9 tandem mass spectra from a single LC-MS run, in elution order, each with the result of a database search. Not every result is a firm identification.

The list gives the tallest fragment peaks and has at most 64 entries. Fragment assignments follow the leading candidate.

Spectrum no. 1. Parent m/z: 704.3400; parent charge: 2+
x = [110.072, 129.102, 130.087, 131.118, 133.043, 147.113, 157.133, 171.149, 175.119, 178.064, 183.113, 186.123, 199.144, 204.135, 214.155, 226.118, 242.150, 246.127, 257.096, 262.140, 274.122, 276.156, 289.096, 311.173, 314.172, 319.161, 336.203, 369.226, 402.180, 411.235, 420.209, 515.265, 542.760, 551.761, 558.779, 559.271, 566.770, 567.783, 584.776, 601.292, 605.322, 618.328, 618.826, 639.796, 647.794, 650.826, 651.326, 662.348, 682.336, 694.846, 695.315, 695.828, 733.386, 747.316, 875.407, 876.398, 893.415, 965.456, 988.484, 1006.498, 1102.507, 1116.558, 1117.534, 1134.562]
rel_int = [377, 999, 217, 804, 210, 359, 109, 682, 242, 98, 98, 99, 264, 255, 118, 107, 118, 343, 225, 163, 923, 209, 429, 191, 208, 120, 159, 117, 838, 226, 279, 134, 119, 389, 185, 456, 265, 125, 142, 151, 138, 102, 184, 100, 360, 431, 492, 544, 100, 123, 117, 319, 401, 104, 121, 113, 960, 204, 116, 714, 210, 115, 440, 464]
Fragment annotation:
147.11  y1
262.14  y2
420.21  y4
605.32  y5
662.35  y6
733.39  y7
893.42  y8
1006.50  y9
1134.56  y10
567.78  y10++
647.79  y11++
274.12  b2
402.18  b3
515.27  b4
129.10  y1-H2O
130.09  y1-NH3
875.41  y8-H2O
1117.53  y10-NH3
558.78  y10-H2O++
559.27  y10-NH3++
246.13  a2
695.83  precursor-NH3++
214.16  internal QL-CO
242.15  internal QL
289.10  internal C(cam)Q
133.04  C(cam) immonium
Best candidate: LC(cam)QLC(cam)AGK(cam)GTDK
Chance of being right: 0.70

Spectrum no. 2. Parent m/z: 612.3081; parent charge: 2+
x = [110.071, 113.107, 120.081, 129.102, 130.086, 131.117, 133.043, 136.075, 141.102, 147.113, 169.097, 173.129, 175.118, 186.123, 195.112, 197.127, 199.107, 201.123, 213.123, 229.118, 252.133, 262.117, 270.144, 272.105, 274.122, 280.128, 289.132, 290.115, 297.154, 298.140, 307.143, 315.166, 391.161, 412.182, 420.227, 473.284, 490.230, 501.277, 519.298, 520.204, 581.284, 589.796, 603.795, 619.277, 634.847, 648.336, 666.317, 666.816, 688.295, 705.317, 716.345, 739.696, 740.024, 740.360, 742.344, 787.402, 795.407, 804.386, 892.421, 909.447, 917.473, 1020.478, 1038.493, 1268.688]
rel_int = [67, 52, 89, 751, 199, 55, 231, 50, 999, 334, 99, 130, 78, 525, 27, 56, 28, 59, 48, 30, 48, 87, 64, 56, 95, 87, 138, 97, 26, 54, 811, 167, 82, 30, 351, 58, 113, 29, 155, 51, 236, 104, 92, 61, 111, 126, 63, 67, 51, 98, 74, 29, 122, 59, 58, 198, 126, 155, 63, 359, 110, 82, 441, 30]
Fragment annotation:
147.11  y1
307.14  y2
420.23  y3
519.30  y4
648.34  y5
795.41  y6
909.45  y7
1038.49  y8
186.12  b1
315.17  b2
705.32  b5
804.39  b6
917.47  b7
129.10  y1-H2O
130.09  y1-NH3
289.13  y2-H2O
290.12  y2-NH3
892.42  y7-NH3
1020.48  y8-H2O
297.15  b2-H2O
298.14  b2-NH3
412.18  b3-NH3
280.13  b4-NH3++
688.30  b5-NH3
603.80  precursor-NH3++
201.12  internal EV-CO
229.12  internal EV
262.12  internal NF
274.12  internal LC(cam)
391.16  internal ENF
490.23  internal NFEV
520.20  internal ENFE
120.08  F immonium
133.04  C(cam) immonium
Best candidate: (cam)-KENFEVLC(cam)K
Chance of being right: 0.80
Lower-ranked matches: K(cam)ENFEVLC(cam)K (0.10)
Taxon: Bos taurus

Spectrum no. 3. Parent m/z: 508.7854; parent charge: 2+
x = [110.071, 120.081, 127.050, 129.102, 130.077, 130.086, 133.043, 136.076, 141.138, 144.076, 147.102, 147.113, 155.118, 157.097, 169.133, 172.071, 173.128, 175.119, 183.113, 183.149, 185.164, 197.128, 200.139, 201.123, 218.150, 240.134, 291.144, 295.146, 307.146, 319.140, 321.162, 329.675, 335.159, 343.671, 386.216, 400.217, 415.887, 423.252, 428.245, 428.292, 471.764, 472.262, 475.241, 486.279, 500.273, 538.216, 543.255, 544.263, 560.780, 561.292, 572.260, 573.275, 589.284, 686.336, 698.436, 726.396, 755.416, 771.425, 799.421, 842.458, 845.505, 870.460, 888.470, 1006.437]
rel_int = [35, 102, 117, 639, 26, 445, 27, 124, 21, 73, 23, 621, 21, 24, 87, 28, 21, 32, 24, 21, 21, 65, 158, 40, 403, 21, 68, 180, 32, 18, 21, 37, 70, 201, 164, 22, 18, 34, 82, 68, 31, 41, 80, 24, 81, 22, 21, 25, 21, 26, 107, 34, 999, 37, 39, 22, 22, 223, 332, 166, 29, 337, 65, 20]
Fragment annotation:
147.11  y1
218.15  y2
428.29  y4
698.44  y6
845.51  y7
423.25  y7++
172.07  b1
319.14  b2
475.24  b3
589.28  b4
295.15  b4++
686.34  b5
343.67  b5++
799.42  b6
400.22  b6++
870.46  b7
129.10  y1-H2O
130.09  y1-NH3
200.14  y2-H2O
201.12  y2-NH3
572.26  b4-NH3
335.16  b5-NH3++
144.08  a1
291.14  a2
561.29  a4
771.43  a6
842.46  a7
500.27  precursor-NH3++
120.08  F immonium
Best candidate: (cam)-NFRNPLAK
Chance of being right: 0.90
PTMs: carbamidomethylation on the N-terminus; Formula: C45H73N15O12; Error: -0.1 ppm; Backbone bonds with an ion: 7 of 7; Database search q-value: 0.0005; Taxon: Homo sapiens; Residues the ladder does not order: none

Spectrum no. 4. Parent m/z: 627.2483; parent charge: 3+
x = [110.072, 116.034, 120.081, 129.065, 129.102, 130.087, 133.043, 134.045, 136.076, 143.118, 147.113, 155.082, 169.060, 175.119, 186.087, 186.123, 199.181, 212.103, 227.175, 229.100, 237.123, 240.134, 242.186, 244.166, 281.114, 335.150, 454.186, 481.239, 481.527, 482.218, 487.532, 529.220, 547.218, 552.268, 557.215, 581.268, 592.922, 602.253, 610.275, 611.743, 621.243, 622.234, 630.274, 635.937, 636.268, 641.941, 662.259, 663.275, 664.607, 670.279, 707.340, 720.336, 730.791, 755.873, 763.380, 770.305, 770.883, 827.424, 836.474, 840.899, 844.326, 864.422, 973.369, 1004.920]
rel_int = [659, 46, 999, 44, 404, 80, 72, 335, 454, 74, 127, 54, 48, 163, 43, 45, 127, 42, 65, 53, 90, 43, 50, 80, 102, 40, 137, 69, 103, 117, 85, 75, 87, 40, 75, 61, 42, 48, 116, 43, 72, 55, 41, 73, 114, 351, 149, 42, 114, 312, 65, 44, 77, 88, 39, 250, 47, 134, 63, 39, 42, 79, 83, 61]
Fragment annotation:
175.12  y1
335.15  y2
482.22  y3
610.28  y4
770.31  y5
454.19  y6++
547.22  y8++
611.74  y9++
662.26  y10++
730.79  y11++
487.53  y11+++
557.22  b4
844.33  b7
973.37  b8
229.10  a2
529.22  a4
621.24  precursor-H2O+++
110.07  H immonium
120.08  F immonium
133.04  C(cam) immonium
136.08  Y immonium
Best candidate: C(pyrocam)LYHTEGEHC(cam)QFC(cam)R
Chance of being right: 0.70

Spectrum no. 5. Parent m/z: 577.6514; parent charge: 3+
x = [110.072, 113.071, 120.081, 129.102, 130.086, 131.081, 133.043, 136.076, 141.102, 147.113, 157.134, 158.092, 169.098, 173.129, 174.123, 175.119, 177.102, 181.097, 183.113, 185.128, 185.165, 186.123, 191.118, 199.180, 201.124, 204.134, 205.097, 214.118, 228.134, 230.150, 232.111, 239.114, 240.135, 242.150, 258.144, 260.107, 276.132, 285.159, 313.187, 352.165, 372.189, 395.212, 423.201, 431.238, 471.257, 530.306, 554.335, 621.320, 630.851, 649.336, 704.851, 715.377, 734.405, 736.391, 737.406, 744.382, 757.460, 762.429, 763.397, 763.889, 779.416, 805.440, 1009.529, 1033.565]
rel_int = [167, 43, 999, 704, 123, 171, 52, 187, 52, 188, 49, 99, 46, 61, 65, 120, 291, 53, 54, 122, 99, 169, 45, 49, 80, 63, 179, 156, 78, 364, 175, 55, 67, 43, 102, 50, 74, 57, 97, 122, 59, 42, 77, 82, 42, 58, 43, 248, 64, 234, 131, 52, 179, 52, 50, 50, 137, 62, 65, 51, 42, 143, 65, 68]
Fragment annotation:
147.11  y1
204.13  y2
757.46  y8
1033.57  y10
630.85  y12++
737.41  y14++
258.14  b2
372.19  b3
471.26  b4
129.10  y1-H2O
130.09  y1-NH3
186.12  y2-H2O
240.14  b2-H2O
131.08  a1
230.15  a2
242.15  internal GAI
313.19  internal VNV
120.08  F immonium
Best candidate: (cam)-TVNVVQFEPSKGAIGK
Chance of being right: 0.35

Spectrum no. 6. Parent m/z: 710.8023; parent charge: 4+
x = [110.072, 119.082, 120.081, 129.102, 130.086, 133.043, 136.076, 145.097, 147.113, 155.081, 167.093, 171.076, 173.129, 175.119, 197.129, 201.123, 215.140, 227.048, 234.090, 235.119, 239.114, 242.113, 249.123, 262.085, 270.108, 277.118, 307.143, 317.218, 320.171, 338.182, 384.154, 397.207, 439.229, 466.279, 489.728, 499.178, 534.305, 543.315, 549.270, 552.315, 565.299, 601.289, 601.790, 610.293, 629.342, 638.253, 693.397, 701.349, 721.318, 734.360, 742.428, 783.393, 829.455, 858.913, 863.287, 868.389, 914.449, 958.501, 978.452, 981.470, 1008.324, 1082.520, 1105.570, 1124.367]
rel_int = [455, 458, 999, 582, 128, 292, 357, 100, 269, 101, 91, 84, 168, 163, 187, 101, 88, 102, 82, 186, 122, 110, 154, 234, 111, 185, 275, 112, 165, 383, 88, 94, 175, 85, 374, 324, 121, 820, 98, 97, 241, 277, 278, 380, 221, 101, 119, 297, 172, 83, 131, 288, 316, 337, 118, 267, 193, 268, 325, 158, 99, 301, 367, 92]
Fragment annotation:
147.11  y1
466.28  y3
629.34  y4
742.43  y5
829.46  y6
958.50  y7
320.17  y7+++
1105.57  y8
858.91  y14++
262.09  b2
1124.37  b8
129.10  y1-H2O
130.09  y1-NH3
234.09  a2
270.11  internal PGD
384.15  internal PGDN
499.18  internal PGDND
110.07  H immonium
120.08  F immonium
133.04  C(cam) immonium
136.08  Y immonium
Best candidate: TC(cam)AC(cam)H(cam)YNC(cam)PGDNDIFESLYYRK
Chance of being right: 0.35

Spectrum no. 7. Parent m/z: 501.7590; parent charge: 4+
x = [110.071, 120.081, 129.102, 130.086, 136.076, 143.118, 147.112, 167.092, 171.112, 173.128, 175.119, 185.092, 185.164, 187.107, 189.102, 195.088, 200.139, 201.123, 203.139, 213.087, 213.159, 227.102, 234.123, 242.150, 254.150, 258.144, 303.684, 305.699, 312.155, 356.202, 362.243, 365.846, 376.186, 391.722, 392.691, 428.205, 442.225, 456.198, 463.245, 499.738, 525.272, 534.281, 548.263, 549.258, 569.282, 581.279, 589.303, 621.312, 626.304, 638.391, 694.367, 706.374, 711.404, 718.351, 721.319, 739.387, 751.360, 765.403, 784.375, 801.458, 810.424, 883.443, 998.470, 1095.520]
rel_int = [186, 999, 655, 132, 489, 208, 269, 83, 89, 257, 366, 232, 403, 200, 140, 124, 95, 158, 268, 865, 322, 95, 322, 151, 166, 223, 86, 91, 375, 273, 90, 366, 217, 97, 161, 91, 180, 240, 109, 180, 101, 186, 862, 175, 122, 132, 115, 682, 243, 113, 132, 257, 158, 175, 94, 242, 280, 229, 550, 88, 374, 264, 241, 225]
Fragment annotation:
175.12  y1
463.25  y3
534.28  y4
621.31  y5
784.38  y6
392.69  y6++
883.44  y7
442.23  y7++
998.47  y8
499.74  y8++
1095.52  y9
548.26  y9++
365.85  y9+++
456.20  b4
569.28  b5
626.30  b6
739.39  b7
810.42  b8
234.12  a2
428.21  a4
143.12  internal IG-CO
167.09  internal GH-CO
171.11  internal IG
185.09  internal PD-CO
195.09  internal GH
213.09  internal PD
242.15  internal GIA
312.16  internal VPD
110.07  H immonium
120.08  F immonium
136.08  Y immonium
Best candidate: (cam)-GFGHIGIAVPDVYSAC(cam)KR
Chance of being right: 0.45
Lower-ranked matches: GFGH(cam)IGIAVPDVYSAC(cam)KR (0.25)

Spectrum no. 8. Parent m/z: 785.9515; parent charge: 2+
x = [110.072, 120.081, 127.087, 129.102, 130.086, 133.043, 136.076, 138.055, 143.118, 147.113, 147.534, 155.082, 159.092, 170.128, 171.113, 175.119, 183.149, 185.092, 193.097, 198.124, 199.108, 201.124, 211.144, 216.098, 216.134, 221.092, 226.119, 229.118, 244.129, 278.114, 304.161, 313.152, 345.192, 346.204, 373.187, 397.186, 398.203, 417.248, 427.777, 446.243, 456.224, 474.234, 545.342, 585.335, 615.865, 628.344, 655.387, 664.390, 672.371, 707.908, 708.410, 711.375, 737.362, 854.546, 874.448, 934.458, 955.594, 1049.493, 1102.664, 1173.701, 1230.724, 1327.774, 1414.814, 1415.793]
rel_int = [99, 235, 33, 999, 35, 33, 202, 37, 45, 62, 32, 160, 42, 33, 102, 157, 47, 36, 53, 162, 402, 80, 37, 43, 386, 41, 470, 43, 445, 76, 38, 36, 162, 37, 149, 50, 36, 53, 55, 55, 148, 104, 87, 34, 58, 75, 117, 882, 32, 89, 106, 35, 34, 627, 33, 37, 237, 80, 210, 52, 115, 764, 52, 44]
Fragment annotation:
175.12  y1
304.16  y2
417.25  y3
545.34  y4
854.55  y7
427.78  y7++
955.59  y8
1102.66  y9
1173.70  y10
1230.72  y11
615.87  y11++
1327.77  y12
664.39  y12++
1414.81  y13
707.91  y13++
244.13  b2
398.20  b4
655.39  y12-H2O++
226.12  b2-H2O
129.10  a1
216.13  a2
127.09  internal PG-CO
155.08  internal PG
171.11  internal TP-CO
183.15  internal PL-CO
185.09  internal SP
199.11  internal TP
211.14  internal PL
313.15  internal SPGA
373.19  internal PGAF
474.23  internal PGAFT
120.08  F immonium
708.41  y13++ isotope
Best candidate: (cam)-VSPGAFTPLVKLER
Chance of being right: 0.85
PTMs: carbamidomethylation on the N-terminus; Formula: C72H119N19O20; Error: +0.4 ppm; Backbone bonds with an ion: 11 of 13; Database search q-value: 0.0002; Taxon: Homo sapiens; Residues the ladder does not order: P8-V10

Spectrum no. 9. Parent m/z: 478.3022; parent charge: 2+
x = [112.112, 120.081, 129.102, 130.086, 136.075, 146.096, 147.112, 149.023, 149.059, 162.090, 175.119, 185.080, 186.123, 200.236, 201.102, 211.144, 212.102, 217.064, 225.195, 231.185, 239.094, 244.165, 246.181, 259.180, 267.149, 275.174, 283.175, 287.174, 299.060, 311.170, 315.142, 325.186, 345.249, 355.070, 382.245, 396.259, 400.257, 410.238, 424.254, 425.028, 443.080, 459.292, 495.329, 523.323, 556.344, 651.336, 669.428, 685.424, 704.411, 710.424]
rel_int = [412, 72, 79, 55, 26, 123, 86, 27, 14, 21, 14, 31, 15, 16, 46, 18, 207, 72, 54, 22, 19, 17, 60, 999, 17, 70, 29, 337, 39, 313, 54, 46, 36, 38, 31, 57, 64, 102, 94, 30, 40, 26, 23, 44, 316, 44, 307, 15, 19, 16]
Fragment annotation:
147.11  y1
246.18  y2
345.25  y3
459.29  y4
556.34  y5
669.43  y6
287.17  b2
400.26  b3
710.42  b6
129.10  y1-H2O
130.09  y1-NH3
382.25  b3-H2O
146.10  a1
259.18  a2
211.14  internal IP
212.10  internal PN
311.17  internal PNV
325.19  internal IPN
410.24  internal PNVV
424.25  internal IPNV
120.08  F immonium
Best candidate: (+26)-FIIPNVVK
Chance of being right: 0.80

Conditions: The sample originates from Homo sapiens. The study asks which proteins glioblastoma cells secrete under hypoxia in a PERK-dependent way. Conditioned serum-free media from LN308 cells were collected after 72 h under hypoxia or normoxia, with or without the PERK inhibitor GSK2606414, and analysed by label-free shotgun proteomics. Conditioned medium filtered and concentrated (10 kDa), ethanol-precipitated, trypsin in-solution digest, SPE desalting; 1 µg peptide on nano-RSLC C18 50 cm, 180 min gradient, Q Exactive Plus, DDA top15 HCD. Sample conditions: strain: LN308 glioblastoma cell line; material: conditioned medium (secretome); medium: serum-free DMEM; extract: ethanol-precipitated proteins, tryptic digest. Digestion enzyme: trypsin. Precursor fragmentation: HCD.